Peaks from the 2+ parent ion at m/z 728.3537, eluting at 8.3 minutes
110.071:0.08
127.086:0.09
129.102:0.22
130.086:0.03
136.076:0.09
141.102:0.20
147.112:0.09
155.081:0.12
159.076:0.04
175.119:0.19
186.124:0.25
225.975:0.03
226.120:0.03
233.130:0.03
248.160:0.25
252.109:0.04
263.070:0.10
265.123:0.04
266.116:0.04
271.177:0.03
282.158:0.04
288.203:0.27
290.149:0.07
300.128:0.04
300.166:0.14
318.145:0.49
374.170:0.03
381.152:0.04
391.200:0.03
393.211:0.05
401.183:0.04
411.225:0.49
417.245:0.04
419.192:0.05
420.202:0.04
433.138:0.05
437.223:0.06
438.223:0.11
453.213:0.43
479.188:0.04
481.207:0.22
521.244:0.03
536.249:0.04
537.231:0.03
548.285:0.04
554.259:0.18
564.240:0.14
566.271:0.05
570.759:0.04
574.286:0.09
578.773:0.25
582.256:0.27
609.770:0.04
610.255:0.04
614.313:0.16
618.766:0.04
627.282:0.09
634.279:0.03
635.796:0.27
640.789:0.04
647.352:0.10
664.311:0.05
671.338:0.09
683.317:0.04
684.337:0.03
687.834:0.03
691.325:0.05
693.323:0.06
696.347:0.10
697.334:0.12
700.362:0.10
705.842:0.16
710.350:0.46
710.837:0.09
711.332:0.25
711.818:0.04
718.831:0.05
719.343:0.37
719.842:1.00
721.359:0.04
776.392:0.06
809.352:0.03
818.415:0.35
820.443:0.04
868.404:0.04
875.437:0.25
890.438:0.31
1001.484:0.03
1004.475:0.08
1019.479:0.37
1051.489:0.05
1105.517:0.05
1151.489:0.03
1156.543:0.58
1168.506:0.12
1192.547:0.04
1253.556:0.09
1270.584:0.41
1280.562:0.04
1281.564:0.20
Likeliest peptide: [+57.0215]-KNHENEVMELR
How sure: likely
Next best: K[+57.0215]NHENEVMELR [unlikely]
The fragments leave the site open.
Observed mass: 1454.693 Da
Assignments, assuming the first:
110.071  H immonium
175.119  y1+
186.124  b1+
252.109  internal NH
271.177  y2-NH3+
282.158  b2-H2O+
288.203  y2+
300.166  b2+
381.152  internal NHE
417.245  y3+
420.202  b3-NH3+
437.223  b3+
548.285  y4+
566.271  b4+
578.773  y9++
627.282  y10-NH3++
635.796  y10++
647.352  y5+
719.343  p-H2O++
719.842  p-NH3++
776.392  y6+
809.352  b6+
890.438  y7+
1019.479  y8+
1151.489  b9-NH3+
1156.543  y9+
1168.506  b9+
1253.556  y10-NH3+
1270.584  y10+

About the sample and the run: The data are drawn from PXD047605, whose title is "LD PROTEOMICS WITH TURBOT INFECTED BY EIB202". Organism(s): Scophthalmus maximus. Conditions of this sample: material: liver lipid droplets; time: 48 hours post-injection; treatment: PBS injection (control). Protein cleavage by trypsin. Fragmentation by HCD; spectra measured on Q Exactive HF.